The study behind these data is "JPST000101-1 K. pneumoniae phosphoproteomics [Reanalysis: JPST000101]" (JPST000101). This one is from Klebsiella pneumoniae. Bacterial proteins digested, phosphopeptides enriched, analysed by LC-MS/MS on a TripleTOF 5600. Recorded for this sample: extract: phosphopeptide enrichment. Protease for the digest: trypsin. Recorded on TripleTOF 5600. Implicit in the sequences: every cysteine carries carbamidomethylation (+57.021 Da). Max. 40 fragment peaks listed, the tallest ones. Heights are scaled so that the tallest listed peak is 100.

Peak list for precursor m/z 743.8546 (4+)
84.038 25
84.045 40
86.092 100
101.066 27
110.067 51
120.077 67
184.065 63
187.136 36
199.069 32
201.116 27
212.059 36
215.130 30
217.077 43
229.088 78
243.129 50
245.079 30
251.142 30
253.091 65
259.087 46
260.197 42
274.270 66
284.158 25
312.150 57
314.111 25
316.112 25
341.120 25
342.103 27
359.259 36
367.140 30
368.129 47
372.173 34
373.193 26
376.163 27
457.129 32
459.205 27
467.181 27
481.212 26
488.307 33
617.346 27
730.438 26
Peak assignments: 260.197 (y2 +LK) | 359.259 (y3 +V) | 488.307 (y4 +E) | 617.346 (y5 +E) | 730.438 (y6 +L) | 376.163 (b3 +NNF) | 84.045 (imm(E-H2O))
Suggested sequence: NNFDENAEDIHNDVSQLADTLEEVLK, probability 0.60
Precursor neutral mass: 2971.389 Da